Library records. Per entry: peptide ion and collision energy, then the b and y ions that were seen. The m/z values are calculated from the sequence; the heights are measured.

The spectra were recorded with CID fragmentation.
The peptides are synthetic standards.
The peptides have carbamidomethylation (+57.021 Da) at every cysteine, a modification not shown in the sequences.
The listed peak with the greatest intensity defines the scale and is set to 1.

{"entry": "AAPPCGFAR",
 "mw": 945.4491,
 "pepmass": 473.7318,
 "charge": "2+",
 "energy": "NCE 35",
 "data": [[143.081,0.01,"b(2)"],[175.119,0.01,"y(1)"],[240.134,0.01,"b(3)"],[246.156,0.01,"y(2)"],[337.187,0.01,"b(4)"],[354.168,0.01,"y(6)^2"],[393.224,0.01,"y(3)"],[402.695,1.00,"y(7)^2"],[438.213,0.01,"y(8)^2"],[450.246,0.01,"y(4)"],[497.218,0.01,"b(5)"],[554.239,0.01,"b(6)"],[610.277,0.01,"y(5)"],[701.308,0.01,"b(7)"],[707.329,0.02,"y(6)"],[772.345,0.01,"b(8)"],[804.382,0.03,"y(7)"]]}

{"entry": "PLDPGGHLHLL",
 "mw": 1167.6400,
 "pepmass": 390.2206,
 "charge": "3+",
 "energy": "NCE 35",
 "data": [[132.102,0.01,"y(1)"],[211.144,0.02,"b(2)"],[245.186,0.03,"y(2)"],[248.168,0.01,"y(4)^2"],[316.698,0.01,"y(5)^2"],[326.171,0.44,"b(3)"],[337.666,0.02,"b(7)^2"],[345.208,0.01,"y(6)^2"],[373.719,0.02,"y(7)^2"],[382.245,0.04,"y(3)"],[422.245,1.00,"y(8)^2"],[423.224,0.06,"b(4)"],[462.738,0.09,"b(9)^2"],[479.759,0.07,"y(9)^2"],[480.245,0.07,"b(5)"],[495.329,0.02,"y(4)"],[519.280,0.06,"b(10)^2"],[536.301,0.03,"y(10)^2"],[537.267,0.01,"b(6)"],[689.409,0.01,"y(6)"],[746.431,0.01,"y(7)"],[787.410,0.01,"b(8)"],[843.484,0.01,"y(8)"]]}

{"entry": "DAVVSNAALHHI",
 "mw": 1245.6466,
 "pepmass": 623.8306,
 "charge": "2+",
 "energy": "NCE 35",
 "data": [[187.071,0.03,"b(2)"],[269.161,0.06,"y(2)"],[286.140,0.26,"b(3)"],[331.193,0.01,"y(6)^2"],[385.208,0.10,"b(4)"],[388.214,0.05,"y(7)^2"],[406.220,0.12,"y(3)"],[431.730,0.05,"y(8)^2"],[472.240,0.09,"b(5)"],[481.264,0.47,"y(9)^2"],[519.304,1.00,"y(4)"],[530.799,0.33,"y(10)^2"],[558.283,0.30,"b(11)^2"],[566.317,0.59,"y(11)^2"],[586.283,0.08,"b(6)"],[590.341,0.22,"y(5)"],[657.320,0.08,"b(7)"],[661.378,0.13,"y(6)"],[728.357,0.01,"b(8)"],[775.421,0.28,"y(7)"],[841.441,0.04,"b(9)"],[862.453,0.72,"y(8)"],[961.521,0.42,"y(9)"],[978.500,0.08,"b(10)"],[1060.590,0.07,"y(10)"],[1115.559,0.03,"b(11)"]]}

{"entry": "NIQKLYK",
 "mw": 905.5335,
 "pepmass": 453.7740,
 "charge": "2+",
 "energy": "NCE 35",
 "data": [[147.113,0.11,"y(1)"],[228.134,0.15,"b(2)"],[276.181,0.01,"y(4)^2"],[299.190,0.01,"b(5)^2"],[310.176,0.27,"y(2)"],[340.211,0.06,"y(5)^2"],[356.193,0.09,"b(3)"],[380.721,0.05,"b(6)^2"],[396.753,0.29,"y(6)^2"],[423.260,0.20,"y(3)"],[484.288,0.04,"b(4)"],[551.355,0.18,"y(4)"],[597.372,0.15,"b(5)"],[679.414,1.00,"y(5)"],[760.435,0.23,"b(6)"],[792.498,0.05,"y(6)"]]}

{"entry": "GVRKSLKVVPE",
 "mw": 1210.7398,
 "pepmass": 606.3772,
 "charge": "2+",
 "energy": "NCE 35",
 "data": [[245.113,0.53,"y(2)"],[286.176,0.01,"y(5)^2"],[313.198,0.01,"b(3)"],[321.208,0.01,"b(6)^2"],[342.718,0.01,"y(6)^2"],[344.182,0.06,"y(3)"],[385.256,0.05,"b(7)^2"],[386.234,0.01,"y(7)^2"],[434.790,0.09,"b(8)^2"],[441.293,0.01,"b(4)"],[443.250,0.01,"y(4)"],[450.282,0.01,"y(8)^2"],[484.324,0.67,"b(9)^2"],[528.325,0.01,"b(5)"],[528.332,0.01,"y(9)^2"],[532.851,0.19,"b(10)^2"],[571.345,0.01,"y(5)"],[641.409,0.02,"b(6)"],[684.429,0.01,"y(6)"],[769.504,0.09,"b(7)"],[771.461,0.01,"y(7)"],[868.573,0.14,"b(8)"],[899.556,0.01,"y(8)"],[967.641,1.00,"b(9)"],[1055.657,0.01,"y(9)"],[1064.694,0.02,"b(10)"]]}

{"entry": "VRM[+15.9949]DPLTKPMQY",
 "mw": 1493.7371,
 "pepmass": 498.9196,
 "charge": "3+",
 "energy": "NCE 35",
 "data": [[182.081,0.31,"y(1)"],[202.110,0.01,"b(3)^2"],[256.177,0.01,"b(2)"],[259.623,0.02,"b(4)^2"],[308.150,0.04,"b(5)^2"],[310.140,0.02,"y(2)"],[333.668,0.01,"y(5)^2"],[364.692,0.32,"b(6)^2"],[384.191,0.03,"y(6)^2"],[403.212,0.01,"b(3)"],[415.215,0.06,"b(7)^2"],[441.180,0.01,"y(3)"],[479.263,0.04,"b(8)^2"],[489.260,0.11,"y(8)^2"],[518.239,0.08,"b(4)"],[538.233,0.04,"y(4)"],[593.310,0.12,"b(10)^2"],[615.292,0.05,"b(5)"],[657.339,1.00,"b(11)^2"],[698.342,0.01,"y(11)^2"],[728.376,0.04,"b(6)"],[767.376,0.24,"y(6)"],[829.424,0.02,"b(7)"],[957.519,0.01,"b(8)"],[977.512,0.01,"y(8)"]]}

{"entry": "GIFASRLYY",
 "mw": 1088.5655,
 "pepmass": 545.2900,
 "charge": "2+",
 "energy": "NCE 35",
 "data": [[171.113,0.03,"b(2)"],[182.081,0.33,"y(1)"],[316.679,0.01,"b(6)^2"],[318.181,0.11,"b(3)"],[345.145,0.35,"y(2)"],[373.221,0.02,"b(7)^2"],[389.218,0.09,"b(4)"],[454.753,0.55,"b(8)^2"],[458.229,0.06,"y(3)"],[460.237,0.58,"y(7)^2"],[476.250,0.04,"b(5)"],[516.779,0.01,"y(8)^2"],[614.330,0.06,"y(4)"],[632.352,0.09,"b(6)"],[701.362,0.22,"y(5)"],[745.436,0.48,"b(7)"],[772.399,0.17,"y(6)"],[908.499,1.00,"b(8)"],[919.467,0.21,"y(7)"]]}

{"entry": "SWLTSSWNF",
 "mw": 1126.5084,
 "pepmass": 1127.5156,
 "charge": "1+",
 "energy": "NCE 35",
 "data": [[387.203,0.02,"b(3)"],[466.208,0.07,"y(3)"],[488.250,0.04,"b(4)"],[553.241,0.05,"y(4)"],[575.282,0.09,"b(5)"],[640.273,0.17,"y(5)"],[662.314,0.04,"b(6)"],[741.320,0.12,"y(6)"],[848.394,0.22,"b(7)"],[854.404,0.32,"y(7)"],[962.437,1.00,"b(8)"]]}

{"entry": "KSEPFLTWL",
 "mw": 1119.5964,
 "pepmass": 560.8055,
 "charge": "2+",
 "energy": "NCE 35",
 "data": [[216.134,0.01,"b(2)"],[295.153,0.01,"b(5)^2"],[318.181,0.48,"y(2)"],[345.177,0.25,"b(3)"],[351.695,0.01,"b(6)^2"],[402.219,0.01,"b(7)^2"],[419.229,0.58,"y(3)"],[442.230,0.02,"b(4)"],[495.258,0.48,"b(8)^2"],[532.313,0.11,"y(4)"],[589.298,0.12,"b(5)"],[679.381,0.02,"y(5)"],[702.382,1.00,"b(6)"],[776.434,0.38,"y(6)"],[803.430,0.97,"b(7)"],[905.477,0.03,"y(7)"],[989.509,0.50,"b(8)"],[992.509,0.01,"y(8)"]]}

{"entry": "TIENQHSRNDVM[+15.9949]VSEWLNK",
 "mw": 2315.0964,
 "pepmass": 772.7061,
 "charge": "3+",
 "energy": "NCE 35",
 "data": [[261.156,0.12,"y(2)"],[280.663,0.01,"y(4)^2"],[344.182,0.04,"b(3)"],[345.184,0.03,"y(5)^2"],[362.175,0.01,"b(6)^2"],[374.240,0.07,"y(3)"],[438.235,0.01,"y(7)^2"],[458.225,0.03,"b(4)"],[483.741,0.04,"b(8)^2"],[540.763,0.07,"b(9)^2"],[560.319,0.32,"y(4)"],[561.287,0.20,"y(9)^2"],[586.283,0.10,"b(5)"],[598.276,0.93,"b(10)^2"],[647.810,0.66,"b(11)^2"],[689.362,0.36,"y(5)"],[721.328,0.71,"b(12)^2"],[723.342,0.16,"b(6)"],[753.872,0.19,"y(12)^2"],[776.394,0.08,"y(6)"],[797.388,0.47,"y(13)^2"],[810.374,0.07,"b(7)"],[814.378,0.09,"b(14)^2"],[865.918,0.53,"y(14)^2"],[875.462,0.30,"y(7)"],[878.900,0.34,"b(15)^2"],[929.947,0.05,"y(15)^2"],[966.475,0.04,"b(8)"],[971.939,0.17,"b(16)^2"],[986.968,0.48,"y(16)^2"],[1022.498,0.41,"y(8)"],[1028.481,0.41,"b(17)^2"],[1051.490,1.00,"y(17)^2"],[1080.518,0.02,"b(9)"],[1085.503,0.30,"b(18)^2"],[1108.032,0.01,"y(18)^2"],[1121.566,0.24,"y(9)"],[1195.545,0.10,"b(10)"],[1236.593,0.04,"y(10)"],[1294.613,0.06,"b(11)"],[1350.636,0.01,"y(11)"],[1540.717,0.01,"b(13)"]]}

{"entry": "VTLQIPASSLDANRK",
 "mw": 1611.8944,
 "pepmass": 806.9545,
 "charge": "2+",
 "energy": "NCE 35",
 "data": [[303.214,0.01,"y(2)"],[314.207,0.01,"b(3)"],[402.222,0.01,"y(7)^2"],[417.257,0.01,"y(3)"],[442.266,0.05,"b(4)"],[445.738,0.01,"y(8)^2"],[481.257,0.01,"y(9)^2"],[488.294,0.07,"y(4)"],[529.783,0.02,"y(10)^2"],[555.350,0.08,"b(5)"],[586.325,0.04,"y(11)^2"],[603.321,0.03,"y(5)"],[650.354,0.03,"y(12)^2"],[652.403,0.01,"b(6)"],[706.896,0.13,"y(13)^2"],[716.405,0.02,"y(6)"],[723.440,0.02,"b(7)"],[733.902,0.01,"b(14)^2"],[757.420,0.03,"y(14)^2"],[810.472,0.01,"b(8)"],[890.469,0.04,"y(8)"],[897.504,0.01,"b(9)"],[961.506,0.02,"y(9)"],[1010.588,0.01,"b(10)"],[1058.559,1.00,"y(10)"],[1125.615,0.02,"b(11)"],[1171.643,0.11,"y(11)"],[1196.652,0.01,"b(12)"],[1299.702,0.01,"y(12)"],[1310.695,0.01,"b(13)"],[1412.786,0.01,"y(13)"],[1466.796,0.01,"b(14)"]]}

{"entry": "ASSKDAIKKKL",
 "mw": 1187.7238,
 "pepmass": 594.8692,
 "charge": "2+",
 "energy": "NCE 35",
 "data": [[260.197,0.11,"y(2)"],[315.239,0.01,"y(5)^2"],[374.203,0.02,"b(4)"],[388.292,0.07,"y(3)"],[465.274,0.07,"b(9)^2"],[472.319,0.06,"y(8)^2"],[489.230,0.10,"b(5)"],[515.835,0.16,"y(9)^2"],[516.387,0.34,"y(4)"],[529.322,1.00,"b(10)^2"],[560.267,0.13,"b(6)"],[629.471,0.04,"y(5)"],[673.352,0.19,"b(7)"],[700.508,0.07,"y(6)"],[801.446,0.07,"b(8)"],[815.535,0.15,"y(7)"],[929.541,0.21,"b(9)"],[943.630,0.01,"y(8)"],[1030.662,0.01,"y(9)"]]}

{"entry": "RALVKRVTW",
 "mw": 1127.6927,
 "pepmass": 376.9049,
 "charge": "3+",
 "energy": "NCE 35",
 "data": [[171.118,0.01,"b(3)^2"],[205.097,0.31,"y(1)"],[220.653,0.01,"b(4)^2"],[228.146,0.04,"b(2)"],[281.161,0.02,"y(4)^2"],[306.145,0.13,"y(2)"],[341.230,0.46,"b(3)"],[345.208,0.09,"y(5)^2"],[362.751,0.48,"b(6)^2"],[394.742,0.08,"y(6)^2"],[405.213,0.02,"y(3)"],[412.285,0.28,"b(7)^2"],[440.298,0.25,"b(4)"],[451.285,0.02,"y(7)^2"],[462.809,1.00,"b(8)^2"],[486.803,0.03,"y(8)^2"],[561.314,0.21,"y(4)"],[568.393,0.03,"b(5)"],[689.409,0.16,"y(5)"],[724.494,0.01,"b(6)"],[788.478,0.01,"y(6)"],[901.562,0.01,"y(7)"],[972.599,0.01,"y(8)"]]}

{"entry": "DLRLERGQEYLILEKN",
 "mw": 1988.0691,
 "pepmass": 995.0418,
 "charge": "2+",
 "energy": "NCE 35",
 "data": [[385.219,0.01,"b(3)"],[390.198,0.01,"y(3)"],[498.303,0.01,"b(4)"],[503.282,0.01,"y(4)"],[511.282,0.01,"y(8)^2"],[549.289,0.01,"b(9)^2"],[575.311,0.01,"y(9)^2"],[616.366,0.01,"y(5)"],[627.346,0.05,"b(5)"],[630.820,0.01,"b(10)^2"],[681.872,0.01,"y(11)^2"],[687.362,0.04,"b(11)^2"],[729.451,0.02,"y(6)"],[743.904,0.07,"b(12)^2"],[746.394,0.01,"y(12)^2"],[783.447,0.02,"b(6)"],[800.446,0.05,"b(13)^2"],[802.936,0.01,"y(13)^2"],[840.469,0.01,"b(7)"],[864.968,0.31,"b(14)^2"],[880.986,0.04,"y(14)^2"],[892.514,0.04,"y(7)"],[929.015,1.00,"b(15)^2"],[937.528,0.50,"y(15)^2"],[968.527,0.05,"b(8)"]]}